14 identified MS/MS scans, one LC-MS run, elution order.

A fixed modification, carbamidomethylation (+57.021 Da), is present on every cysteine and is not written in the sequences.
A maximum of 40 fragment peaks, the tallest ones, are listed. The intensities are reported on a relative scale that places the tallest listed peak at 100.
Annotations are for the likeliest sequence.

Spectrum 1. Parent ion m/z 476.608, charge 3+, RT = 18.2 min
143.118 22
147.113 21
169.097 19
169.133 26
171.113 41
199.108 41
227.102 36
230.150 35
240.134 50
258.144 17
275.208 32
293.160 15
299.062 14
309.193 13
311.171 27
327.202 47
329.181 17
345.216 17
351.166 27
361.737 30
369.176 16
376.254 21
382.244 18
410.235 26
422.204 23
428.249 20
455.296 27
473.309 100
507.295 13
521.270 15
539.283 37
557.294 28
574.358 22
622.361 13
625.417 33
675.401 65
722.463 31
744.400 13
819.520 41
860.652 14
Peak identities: 147.113: y1, 275.208: y2, 376.254: y3, 473.309: y4, 574.358: y5, 675.401: y6, 258.144: b2, 329.181: b3, 428.249: b4, 557.294: b5, 455.296: y4-H2O, 240.134: b2-H2O, 311.171: b3-H2O, 410.235: b4-H2O, 539.283: b5-H2O, 230.150: a2, 143.118: internal AV-CO, 171.113: internal AV, 199.108: internal TP, 227.102: internal EP, 309.193: internal PTK-H2O, 327.202: internal PTK
Call: EKAVEPVTTPTKK
Confidence in the match: 99%
Explained intensity: 66% | Bonds covered: 10 of 12 | Organism: Madurella mycetomatis | Observed mass: 1426.802 Da | Order not fixed by the main ion series: E1-K2, P6-V7

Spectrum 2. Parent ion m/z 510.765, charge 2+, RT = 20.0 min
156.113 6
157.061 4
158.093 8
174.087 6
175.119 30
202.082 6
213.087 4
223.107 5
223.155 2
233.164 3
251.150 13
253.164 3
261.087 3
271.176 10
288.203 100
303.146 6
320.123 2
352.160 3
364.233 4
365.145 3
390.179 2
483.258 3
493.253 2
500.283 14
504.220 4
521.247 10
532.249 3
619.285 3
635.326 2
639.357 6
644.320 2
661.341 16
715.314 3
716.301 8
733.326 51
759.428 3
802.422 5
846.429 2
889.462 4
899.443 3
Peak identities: 175.119: y1, 288.203: y2, 500.283: y4, 202.082: b2, 365.145: b3, 521.247: b4, 733.326: b6, 158.093: y1-NH3, 271.176: y2-NH3, 483.258: y4-NH3, 639.357: y5-NH3, 802.422: y6-NH3, 504.220: b4-NH3, 715.314: b6-H2O, 716.301: b6-NH3, 174.087: a2, 493.253: a4, 213.087: internal PD, 532.249: internal YRPD
Call: NSYRPDLR
Confidence in the match: 99%
Explained intensity: 75% | Bonds covered: 5 of 7 | Organism: Madurella mycetomatis | Observed mass: 1019.515 Da | Order not fixed by the main ion series: N1-S2, P5-D6

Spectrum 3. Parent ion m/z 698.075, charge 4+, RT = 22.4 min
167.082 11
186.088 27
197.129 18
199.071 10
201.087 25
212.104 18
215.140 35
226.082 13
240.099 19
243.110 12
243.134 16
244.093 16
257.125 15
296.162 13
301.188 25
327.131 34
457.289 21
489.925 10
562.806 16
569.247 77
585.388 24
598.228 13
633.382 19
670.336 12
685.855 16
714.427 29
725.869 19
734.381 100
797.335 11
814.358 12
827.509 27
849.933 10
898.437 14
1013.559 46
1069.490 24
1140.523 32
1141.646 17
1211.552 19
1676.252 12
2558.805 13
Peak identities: 301.188: y3, 457.289: y4, 585.388: y5, 714.427: y6, 827.509: y7, 1141.646: y10, 685.855: y12++, 734.381: y13++, 489.925: y13+++, 243.134: b2, 814.358: b7, 562.806: y10-NH3++, 725.869: y13-NH3++, 898.437: y16-NH3++, 296.162: b3-H2O, 797.335: b7-NH3, 215.140: a2, 186.088: internal QG, 201.087: internal AE, 212.104: internal PN, 226.082: internal NE-H2O, 243.110: internal QN, 244.093: internal NE, 327.131: internal PND
Call: ELAEQNEYDTEPNDQGEIEKRPGK
Confidence in the match: 90%
Explained intensity: 61% | Bonds covered: 10 of 23 | Organism: Madurella mycetomatis | Observed mass: 2788.271 Da | Order not fixed by the main ion series: E1-L2, A3-E7, Y8-E11, N13-D14, Q15-E17, P22-K24

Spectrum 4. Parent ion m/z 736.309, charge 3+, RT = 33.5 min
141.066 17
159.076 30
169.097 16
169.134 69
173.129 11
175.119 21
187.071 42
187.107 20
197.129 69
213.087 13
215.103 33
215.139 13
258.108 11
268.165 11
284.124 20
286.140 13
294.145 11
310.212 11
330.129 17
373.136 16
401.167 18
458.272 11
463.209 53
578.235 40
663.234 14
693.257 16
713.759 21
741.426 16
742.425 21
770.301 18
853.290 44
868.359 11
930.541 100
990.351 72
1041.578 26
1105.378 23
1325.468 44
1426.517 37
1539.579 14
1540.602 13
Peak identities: 175.119: y1, 463.209: y3, 578.235: y4, 693.257: y5, 853.290: y6, 990.351: y7, 1105.378: y8, 1325.468: y10, 663.234: y10++, 1426.517: y11, 713.759: y11++, 770.301: y12++, 868.359: y14++, 187.071: b2, 286.140: b3, 401.167: b4, 159.076: a2, 169.097: internal AP, 169.134: internal PV-CO, 187.107: internal DV-CO, 197.129: internal PV, 215.103: internal DV, 215.139: internal IT, 268.165: internal APV, 284.124: internal DAP, 310.212: internal PVI, 330.129: internal DVD
Call: ADVDAPVITGYDHCDDCQR
Confidence in the match: 99%
Explained intensity: 74% | Bonds covered: 14 of 18 | Organism: Madurella mycetomatis | Observed mass: 2205.905 Da | Order not fixed by the main ion series: A1-D2, P6-V7, G10-Y11, C17-Q18

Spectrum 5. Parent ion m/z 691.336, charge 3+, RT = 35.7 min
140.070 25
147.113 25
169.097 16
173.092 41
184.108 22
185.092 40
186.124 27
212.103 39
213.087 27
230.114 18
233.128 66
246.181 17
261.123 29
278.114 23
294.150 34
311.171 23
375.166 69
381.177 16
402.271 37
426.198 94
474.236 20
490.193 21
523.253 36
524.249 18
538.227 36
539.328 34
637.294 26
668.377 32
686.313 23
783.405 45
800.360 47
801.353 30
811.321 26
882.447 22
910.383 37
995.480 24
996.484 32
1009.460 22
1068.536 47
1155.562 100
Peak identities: 147.113: y1, 246.181: y2, 402.271: y4, 539.328: y5, 668.377: y6, 783.405: y7, 1068.536: y10, 1155.562: y11, 230.114: b2, 212.103: b2-H2O, 213.087: b2-NH3, 311.171: b3-H2O, 426.198: b4-H2O, 523.253: b5-H2O, 686.313: b6-H2O, 800.360: b7-H2O, 233.128: internal PY-CO, 261.123: internal PY, 278.114: internal YN, 375.166: internal PYN, 474.236: internal PYNV, 490.193: internal DPYN
Call: QTVDPYNVSGEVDEHGVVK
Confidence in the match: 99%
Explained intensity: 64% | Bonds covered: 9 of 18 | Organism: Madurella mycetomatis | Observed mass: 2070.986 Da | Order not fixed by the main ion series: Q1-T2, V3-V8, G10-V12, G16-V17

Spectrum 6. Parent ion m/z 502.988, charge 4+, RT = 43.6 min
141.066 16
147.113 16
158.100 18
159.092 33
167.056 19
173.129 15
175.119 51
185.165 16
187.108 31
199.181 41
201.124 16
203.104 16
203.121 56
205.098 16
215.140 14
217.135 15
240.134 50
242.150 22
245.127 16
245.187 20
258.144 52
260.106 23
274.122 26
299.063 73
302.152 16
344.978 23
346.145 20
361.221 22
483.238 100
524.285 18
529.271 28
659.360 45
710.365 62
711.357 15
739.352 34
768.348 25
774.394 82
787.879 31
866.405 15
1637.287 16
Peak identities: 175.119: y1, 361.221: y3, 524.285: y4, 710.365: y5, 739.352: y11++, 787.879: y12++, 205.098: b2, 245.127: y2-NH3, 768.348: internal PFDRHD, 159.092: Imm-W
Call: FGTEPPFDRHDWYVSR
Confidence in the match: 90%
Explained intensity: 25% | Bonds covered: 7 of 15 | Organism: Madurella mycetomatis | Observed mass: 2007.923 Da | Order not fixed by the main ion series: F1-G2, T3-E4, P6-D11, V14-S15

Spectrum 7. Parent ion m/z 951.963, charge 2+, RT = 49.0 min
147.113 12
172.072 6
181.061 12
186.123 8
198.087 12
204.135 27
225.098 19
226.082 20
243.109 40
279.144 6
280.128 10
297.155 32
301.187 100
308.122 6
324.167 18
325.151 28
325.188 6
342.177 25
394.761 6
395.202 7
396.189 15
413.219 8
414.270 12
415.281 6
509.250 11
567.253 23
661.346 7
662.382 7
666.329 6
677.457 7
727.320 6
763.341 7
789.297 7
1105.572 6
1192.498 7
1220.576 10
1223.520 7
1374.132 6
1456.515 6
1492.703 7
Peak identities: 147.113: y1, 204.135: y2, 301.187: y3, 414.270: y4, 662.382: y6, 1220.576: y12, 243.109: b2, 342.177: b3, 413.219: b4, 186.123: y2-H2O, 225.098: b2-H2O, 226.082: b2-NH3, 324.167: b3-H2O, 325.151: b3-NH3, 395.202: b4-H2O, 396.189: b4-NH3, 509.250: b5-H2O, 567.253: b6-NH3, 666.329: b7-NH3, 1223.520: b13-H2O, 172.072: internal NG
Call: QNVANGVDGDAEAFTLPGK
Confidence in the match: 99%
Explained intensity: 72% | Bonds covered: 9 of 18 | Observed mass: 1901.911 Da | Order not fixed by the main ion series: Q1-N2, N5-V7, D8-A13, F14-T15

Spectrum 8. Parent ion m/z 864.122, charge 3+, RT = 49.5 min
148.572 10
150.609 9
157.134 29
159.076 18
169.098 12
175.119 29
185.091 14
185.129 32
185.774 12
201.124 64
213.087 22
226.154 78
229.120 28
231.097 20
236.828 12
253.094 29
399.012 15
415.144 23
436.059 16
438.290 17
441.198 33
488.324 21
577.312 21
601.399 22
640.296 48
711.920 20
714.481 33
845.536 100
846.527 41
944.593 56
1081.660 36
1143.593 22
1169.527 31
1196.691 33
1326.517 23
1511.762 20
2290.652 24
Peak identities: 175.119: y1, 488.324: y4, 601.399: y5, 714.481: y6, 845.536: y7, 944.593: y8, 1081.660: y9, 1196.691: y10, 229.120: b2, 1169.527: b11, 441.198: b4-H2O, 201.124: a2, 169.098: internal AP, 185.091: internal PD-CO, 213.087: internal PD, 226.154: internal PK, 231.097: internal TE, 253.094: internal DH, 415.144: internal PDSD, 577.312: internal PKDHV, 640.296: internal PKPDSD
Call: DITEAPKPDSDPKDHVMIILVTR
Confidence in the match: 90%
Explained intensity: 70% | Bonds covered: 10 of 22 | Organism: Madurella mycetomatis | Observed mass: 2589.344 Da | Order not fixed by the main ion series: D1-I2, T3-D11, P12-K13, L20-T22

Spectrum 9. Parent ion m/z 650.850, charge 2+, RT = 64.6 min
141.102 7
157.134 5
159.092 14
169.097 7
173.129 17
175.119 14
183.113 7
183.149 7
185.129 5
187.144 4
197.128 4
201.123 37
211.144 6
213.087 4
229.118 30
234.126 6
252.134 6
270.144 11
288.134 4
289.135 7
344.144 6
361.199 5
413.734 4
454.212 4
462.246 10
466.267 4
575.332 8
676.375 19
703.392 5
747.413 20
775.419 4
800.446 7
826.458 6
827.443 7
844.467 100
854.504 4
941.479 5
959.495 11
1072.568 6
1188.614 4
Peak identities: 175.119: y1, 361.199: y2, 462.246: y3, 575.332: y4, 676.375: y5, 747.413: y6, 844.467: y7, 959.495: y8, 1072.568: y9, 229.118: b2, 826.458: y7-H2O, 827.443: y7-NH3, 413.734: y7-H2O++, 941.479: y8-H2O, 201.123: a2, 141.102: internal PA-CO, 169.097: internal PA, 213.087: internal DP, 252.134: internal PAT-H2O, 270.144: internal PAT, 288.134: internal TW, 344.144: internal DID, 159.092: Imm-W
Call: LDIDPATITWR
Confidence in the match: 99%
Explained intensity: 77% | Bonds covered: 9 of 10 | Organism: Madurella mycetomatis | Observed mass: 1299.685 Da | Order not fixed by the main ion series: L1-D2

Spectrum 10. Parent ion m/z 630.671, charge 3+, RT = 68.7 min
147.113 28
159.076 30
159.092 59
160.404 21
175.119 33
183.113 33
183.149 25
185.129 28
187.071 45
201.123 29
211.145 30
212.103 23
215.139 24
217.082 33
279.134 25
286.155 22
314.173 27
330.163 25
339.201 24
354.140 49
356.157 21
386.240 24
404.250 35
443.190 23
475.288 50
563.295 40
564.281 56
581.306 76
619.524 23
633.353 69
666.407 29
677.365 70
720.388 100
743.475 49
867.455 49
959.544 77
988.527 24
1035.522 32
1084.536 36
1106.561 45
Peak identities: 147.113: y1, 404.250: y4, 475.288: y5, 633.353: y7, 720.388: y8, 867.455: y9, 581.306: b6, 386.240: y4-H2O, 354.140: b4-NH3, 563.295: b6-H2O, 564.281: b6-NH3, 677.365: b7-NH3, 286.155: a3, 159.076: internal GT, 183.113: internal LS-H2O, 183.149: internal PL-CO, 201.123: internal LS, 211.145: internal PL, 217.082: internal SE, 330.163: internal LSE, 339.201: internal AGPL
Call: QNAGPLILSEFSGTAGSLK
Confidence in the match: 90%
Explained intensity: 58% | Bonds covered: 7 of 18 | Organism: Madurella mycetomatis | Observed mass: 1888.991 Da | Order not fixed by the main ion series: Q1-L6, I7-E10, G13-T14, G16-L18

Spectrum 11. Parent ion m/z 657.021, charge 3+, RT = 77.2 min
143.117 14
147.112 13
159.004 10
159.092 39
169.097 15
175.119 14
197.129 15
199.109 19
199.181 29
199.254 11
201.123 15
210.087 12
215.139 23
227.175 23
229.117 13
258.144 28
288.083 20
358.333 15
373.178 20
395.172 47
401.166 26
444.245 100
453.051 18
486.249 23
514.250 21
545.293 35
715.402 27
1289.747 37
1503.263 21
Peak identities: 147.112: y1, 444.245: y4, 545.293: y5, 715.402: y7, 227.175: b2, 514.250: b5, 258.144: y2-H2O, 199.181: a2, 288.083: internal DDG, 401.166: internal IDDG
Call: LIDDGILTDLNAGLTPAEK
Confidence in the match: 90%
Explained intensity: 46% | Bonds covered: 6 of 18 | Organism: Madurella mycetomatis | Observed mass: 1968.041 Da | Order not fixed by the main ion series: D3-G5, I6-A12, G13-L14, P16-E18

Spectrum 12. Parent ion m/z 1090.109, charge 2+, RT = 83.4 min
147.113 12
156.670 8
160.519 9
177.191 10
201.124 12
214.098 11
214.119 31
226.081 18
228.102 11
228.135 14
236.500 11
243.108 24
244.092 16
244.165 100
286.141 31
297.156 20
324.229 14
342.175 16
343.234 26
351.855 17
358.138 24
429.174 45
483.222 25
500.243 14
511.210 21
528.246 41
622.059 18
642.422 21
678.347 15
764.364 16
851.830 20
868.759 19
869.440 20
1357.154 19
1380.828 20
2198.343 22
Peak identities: 147.113: y1, 244.165: y2, 343.234: y3, 642.422: y6, 1380.828: y13, 214.119: b2, 342.175: b3, 528.246: b5, 511.210: b5-NH3, 500.243: a5, 286.141: internal DAV, 358.138: internal NQD, 429.174: internal NQDA
Call: VNQDAVTANLNNGILSLVVPK
Confidence in the match: 90%
Explained intensity: 52% | Bonds covered: 8 of 20 | Organism: Madurella mycetomatis | Observed mass: 2178.203 Da | Order not fixed by the main ion series: V1-N2, D4-A5, V6-A8, N9-L15, S16-V18

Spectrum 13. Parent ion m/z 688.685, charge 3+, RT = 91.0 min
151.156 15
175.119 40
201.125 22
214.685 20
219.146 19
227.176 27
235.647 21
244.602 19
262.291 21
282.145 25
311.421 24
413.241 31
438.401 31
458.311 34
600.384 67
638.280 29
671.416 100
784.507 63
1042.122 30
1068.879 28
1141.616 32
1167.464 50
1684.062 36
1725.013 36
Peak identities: 175.119: y1, 458.311: y4, 600.384: y6, 671.416: y7, 784.507: y8, 1167.464: b10, 227.176: internal II, 413.241: internal DAII
Call: KCDEDGYDAIILAAAGLLR
Confidence in the match: 90%
Explained intensity: 50% | Bonds covered: 6 of 18 | Organism: Madurella mycetomatis | Observed mass: 2063.033 Da | Order not fixed by the main ion series: K1-I10, G16-L18

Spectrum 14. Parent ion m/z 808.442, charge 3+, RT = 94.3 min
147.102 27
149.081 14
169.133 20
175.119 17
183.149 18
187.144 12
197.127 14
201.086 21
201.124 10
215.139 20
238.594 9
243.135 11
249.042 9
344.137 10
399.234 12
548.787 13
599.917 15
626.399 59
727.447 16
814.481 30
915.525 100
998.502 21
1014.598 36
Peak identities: 175.119: y1, 626.399: y5, 727.447: y6, 814.481: y7, 915.525: y8, 1014.598: y9, 399.234: y3-NH3, 201.086: internal AE, 201.124: internal SL, 215.139: internal EL-CO, 243.135: internal EL
Call: SGPLNVNDSLVAELVTSTPILQR
Confidence in the match: 90%
Explained intensity: 65% | Bonds covered: 6 of 22 | Organism: Madurella mycetomatis | Observed mass: 2422.304 Da | Order not fixed by the main ion series: S1-L14, P19-Q22

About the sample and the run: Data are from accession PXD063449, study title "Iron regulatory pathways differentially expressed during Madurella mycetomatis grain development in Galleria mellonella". The sample under study is from Madurella mycetomatis. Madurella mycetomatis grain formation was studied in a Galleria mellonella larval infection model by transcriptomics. Recorded for this sample: strain: MM55; material: mycelia; treatment: iron limitation; time: 7 days; medium: iron-deplete yeast nitrogen base with glucose and glutamine, pH 6.5; extract: SDS lysate, FASP tryptic digest. enzyme=trypsin. The instrument in this experiment was Q Exactive; ions were fragmented by HCD.